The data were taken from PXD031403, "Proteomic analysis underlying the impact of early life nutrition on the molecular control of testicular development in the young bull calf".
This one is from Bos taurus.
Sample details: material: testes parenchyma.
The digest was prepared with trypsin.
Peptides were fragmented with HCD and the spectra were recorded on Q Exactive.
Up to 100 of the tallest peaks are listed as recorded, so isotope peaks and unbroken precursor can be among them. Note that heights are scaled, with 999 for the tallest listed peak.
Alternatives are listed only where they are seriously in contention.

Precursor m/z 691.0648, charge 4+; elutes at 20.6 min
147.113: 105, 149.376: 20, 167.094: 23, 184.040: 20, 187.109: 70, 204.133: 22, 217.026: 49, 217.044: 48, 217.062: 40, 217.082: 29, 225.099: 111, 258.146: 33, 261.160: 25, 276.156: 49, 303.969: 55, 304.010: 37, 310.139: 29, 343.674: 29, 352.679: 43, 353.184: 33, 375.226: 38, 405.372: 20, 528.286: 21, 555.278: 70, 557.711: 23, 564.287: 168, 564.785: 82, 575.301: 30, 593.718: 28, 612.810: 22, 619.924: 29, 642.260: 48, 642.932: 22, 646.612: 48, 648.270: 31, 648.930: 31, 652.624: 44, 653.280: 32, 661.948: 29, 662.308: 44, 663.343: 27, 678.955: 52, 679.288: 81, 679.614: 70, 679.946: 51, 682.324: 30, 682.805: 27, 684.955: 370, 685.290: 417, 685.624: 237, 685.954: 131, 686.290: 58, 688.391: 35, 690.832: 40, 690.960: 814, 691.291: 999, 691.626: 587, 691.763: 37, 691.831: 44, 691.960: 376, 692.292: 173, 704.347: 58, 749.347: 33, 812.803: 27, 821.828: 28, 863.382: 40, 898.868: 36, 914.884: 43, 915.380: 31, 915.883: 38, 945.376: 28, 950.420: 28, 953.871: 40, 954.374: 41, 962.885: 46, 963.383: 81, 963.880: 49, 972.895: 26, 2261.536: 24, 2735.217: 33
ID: HTRPPDPPASAPPDSSSNSNSGSQENK (highly likely)
Modified residues: none
Calculated monoisotopic mass: 2760.2335 Da
Bond coverage: 9 of 26
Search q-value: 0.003
Residues the ladder does not order: H1-D6, P7-A11, P13-N18, G22-E25
Labelled peaks:
147.113  y1
261.160  y2
310.139  internal-PPD
343.674  b6-H2O 2+
352.679  b6 2+
353.184  internal-PPAS
555.278  b11-H2O 2+
564.287  b11 2+
564.785  b11 2+ iso1
612.810  b12 2+
662.308  y6
704.347  b6
749.347  y7
863.382  y8
950.420  y9